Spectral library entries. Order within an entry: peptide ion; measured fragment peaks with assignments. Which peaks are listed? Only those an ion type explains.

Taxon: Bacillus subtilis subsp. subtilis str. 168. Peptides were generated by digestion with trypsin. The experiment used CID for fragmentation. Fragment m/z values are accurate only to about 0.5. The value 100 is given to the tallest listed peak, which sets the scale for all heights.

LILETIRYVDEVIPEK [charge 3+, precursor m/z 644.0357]
mz: 227.24, int: 5 <b2>
mz: 373.21, int: 5 <y3>
mz: 585.49, int: 2 <y5>
mz: 683.54, int: 3 <b6>
mz: 723.02, int: 8 <b12++>
mz: 731.54, int: 13 <y12++>
mz: 796.05, int: 12 <y13++>
mz: 829.56, int: 15 <y7>
mz: 830.75, int: 4 <y7 iso1>
mz: 852.63, int: 100 <y14++>
mz: 1002.73, int: 3 <b8>
Match confidence: 0.99